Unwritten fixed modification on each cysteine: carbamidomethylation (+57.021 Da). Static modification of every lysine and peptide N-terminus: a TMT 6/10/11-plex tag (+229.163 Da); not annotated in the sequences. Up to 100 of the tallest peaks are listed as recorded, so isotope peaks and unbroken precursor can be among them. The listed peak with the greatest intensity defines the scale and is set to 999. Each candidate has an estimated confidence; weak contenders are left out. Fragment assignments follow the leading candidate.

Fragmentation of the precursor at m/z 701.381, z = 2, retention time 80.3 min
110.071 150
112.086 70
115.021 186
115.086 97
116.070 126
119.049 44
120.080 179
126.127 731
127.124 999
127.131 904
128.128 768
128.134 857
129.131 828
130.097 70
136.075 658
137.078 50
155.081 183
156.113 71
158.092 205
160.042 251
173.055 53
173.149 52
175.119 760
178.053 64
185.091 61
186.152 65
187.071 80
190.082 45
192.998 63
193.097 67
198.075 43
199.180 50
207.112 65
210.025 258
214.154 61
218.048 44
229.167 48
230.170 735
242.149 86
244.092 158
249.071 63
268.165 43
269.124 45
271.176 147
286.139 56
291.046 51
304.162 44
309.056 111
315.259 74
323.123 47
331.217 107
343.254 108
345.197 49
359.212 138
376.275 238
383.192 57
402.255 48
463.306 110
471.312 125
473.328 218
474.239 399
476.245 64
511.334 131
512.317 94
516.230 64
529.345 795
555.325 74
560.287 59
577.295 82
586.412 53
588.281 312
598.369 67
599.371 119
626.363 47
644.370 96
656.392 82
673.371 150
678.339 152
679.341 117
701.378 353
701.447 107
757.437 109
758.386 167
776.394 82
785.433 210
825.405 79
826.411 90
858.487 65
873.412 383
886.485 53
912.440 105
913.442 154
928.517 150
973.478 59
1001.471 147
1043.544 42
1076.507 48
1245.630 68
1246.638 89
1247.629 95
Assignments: y(1) +R at 175.119, y(4) +QLL at 529.345, y(5) +N(+0.98) at 644.370, y(8) +NIG at 928.517, y(9) +D at 1043.544, b(1) +E at 359.212, b(2) +D at 474.239, b(3) +N at 588.281, b(5) +IG at 758.386, b(6) +N(+0.98) at 873.412, b(7) +Q at 1001.471, y(1)-NH3 at 158.092, y(2)-NH3 at 271.176, y(4)-H2O at 511.334, y(4)-NH3 at 512.317, a(1) at 331.217, a(3) at 560.287, a(7) at 973.478, prec 2+ at 701.378, int. IGN(+0.98) at 286.139, immonium R-NH3 at 112.086, tag ion at 230.170, reporter ion at 126.127, reporter ion at 127.124, reporter ion at 127.131, reporter ion at 128.128, reporter ion at 128.134, reporter ion at 129.131
Suggested sequence: EDNIGN(+0.98)QLLR
Estimated confidence: firm, 99%
Close rivals: none
Mods: deamidation on N6; Formula: C56[13C]4H101N16[15N]O21; Theoretical neutral mass: 1400.7462 Da; Backbone bonds with an ion: 7 of 9; From protein: NF-kappa-B-repressing factor (NKRF, O15226); Taxon: Homo sapiens; Precursor neutral mass: 1400.747 Da

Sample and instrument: Sample origin: Homo sapiens. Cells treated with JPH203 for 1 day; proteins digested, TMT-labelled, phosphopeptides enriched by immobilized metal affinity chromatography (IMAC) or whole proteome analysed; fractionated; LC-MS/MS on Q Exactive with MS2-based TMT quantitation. Sample conditions: strain: KKU-055; material: biliary tract cancer cells; extract: whole proteome. Peptides were generated by digestion with trypsin. The instrument used was Q Exactive.